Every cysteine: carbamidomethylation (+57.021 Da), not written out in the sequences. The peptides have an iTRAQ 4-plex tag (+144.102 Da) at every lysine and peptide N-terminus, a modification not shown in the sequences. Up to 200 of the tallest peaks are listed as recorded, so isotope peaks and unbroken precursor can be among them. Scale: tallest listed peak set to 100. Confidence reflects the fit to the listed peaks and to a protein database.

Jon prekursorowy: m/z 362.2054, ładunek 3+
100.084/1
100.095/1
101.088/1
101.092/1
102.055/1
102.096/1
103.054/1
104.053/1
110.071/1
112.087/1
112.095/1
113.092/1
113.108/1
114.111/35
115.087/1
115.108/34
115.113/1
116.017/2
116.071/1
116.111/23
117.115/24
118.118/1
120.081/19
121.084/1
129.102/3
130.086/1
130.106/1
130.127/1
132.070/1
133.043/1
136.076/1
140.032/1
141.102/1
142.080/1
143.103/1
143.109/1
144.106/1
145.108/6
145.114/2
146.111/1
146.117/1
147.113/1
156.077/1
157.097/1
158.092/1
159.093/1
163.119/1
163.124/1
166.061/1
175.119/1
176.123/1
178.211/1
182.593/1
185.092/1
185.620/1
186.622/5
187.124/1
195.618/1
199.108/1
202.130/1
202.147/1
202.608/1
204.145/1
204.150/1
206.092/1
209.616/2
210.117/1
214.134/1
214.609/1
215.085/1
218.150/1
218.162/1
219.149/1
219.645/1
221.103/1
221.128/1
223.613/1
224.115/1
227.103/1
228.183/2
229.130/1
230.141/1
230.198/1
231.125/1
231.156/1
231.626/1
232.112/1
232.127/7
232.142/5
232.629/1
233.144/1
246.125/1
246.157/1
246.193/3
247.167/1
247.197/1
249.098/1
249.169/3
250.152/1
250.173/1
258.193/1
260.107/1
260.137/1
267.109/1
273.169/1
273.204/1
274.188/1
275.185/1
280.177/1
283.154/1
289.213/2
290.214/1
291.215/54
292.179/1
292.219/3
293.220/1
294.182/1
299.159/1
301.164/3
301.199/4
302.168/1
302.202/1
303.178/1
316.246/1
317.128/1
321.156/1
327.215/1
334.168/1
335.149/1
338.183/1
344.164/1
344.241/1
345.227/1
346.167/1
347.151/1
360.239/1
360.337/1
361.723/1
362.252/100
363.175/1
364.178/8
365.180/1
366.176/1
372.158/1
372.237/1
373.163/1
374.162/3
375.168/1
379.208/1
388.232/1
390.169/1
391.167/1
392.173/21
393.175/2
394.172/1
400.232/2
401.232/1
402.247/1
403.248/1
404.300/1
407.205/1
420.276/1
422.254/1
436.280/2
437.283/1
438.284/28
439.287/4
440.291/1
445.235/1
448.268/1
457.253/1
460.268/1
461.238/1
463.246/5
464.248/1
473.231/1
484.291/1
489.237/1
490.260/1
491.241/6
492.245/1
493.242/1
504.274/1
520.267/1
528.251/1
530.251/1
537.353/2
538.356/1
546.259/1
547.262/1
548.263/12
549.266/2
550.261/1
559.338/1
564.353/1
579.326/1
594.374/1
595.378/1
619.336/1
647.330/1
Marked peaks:
114.111  tag reporter
115.108  tag reporter
115.113  tag reporter
116.111  tag reporter
117.115  tag reporter
118.118  tag reporter 13C
120.081  immonium F
121.084  immonium F 13C
129.102  internal VG-28
130.106  internal VG-28 13C
133.043  immonium C(cam)
145.108  tag ion
146.111  tag ion 13C
157.097  internal VG
204.145  a1
219.645  y2^2
232.112  internal CV-28
232.142  b1
233.144  b1 13C
260.107  internal CV
273.204  y1-18
274.188  y1-17
291.215  y1
292.219  y1 13C
293.220  y1 13C2
317.128  internal CVG
364.178  a2
365.180  a2 13C
374.162  b2-18
375.168  b2-18 13C
392.173  b2
393.175  b2 13C
420.276  y2-18
438.284  y2
439.287  y2 13C
440.291  y2 13C2
463.246  a3
464.248  a3 13C
473.231  b3-18
491.241  b3
492.245  b3 13C
520.267  a4
530.251  b4-18
537.353  y3
538.356  y3 13C
548.263  b4
549.266  b4 13C
594.374  y4
595.378  y4 13C
619.336  a5
647.330  b5
Candidates, best first:
1. SCVGVFK (secure)
Mods: only the fixed ones | Theoretical neutral mass: 1083.5990 Da | Error: -4.3 ppm | Intensity explained: 63% | Cleavages seen: 6 of 6 | Protein: Endoplasmic reticulum chaperone BiP (Hspa5, P20029) | Residues: 41-47 | Observed mass: 1083.594 Da | Cleavage: one end was not made by the enzyme | Order not shown by the fragments: none

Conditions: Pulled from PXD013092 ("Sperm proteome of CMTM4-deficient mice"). Biological source: Mus musculus. Experimental condition: material: sperm; itraq mix: Cmtm4 knockout and wild type. The protease used was trypsin. Instrument = Q Exactive.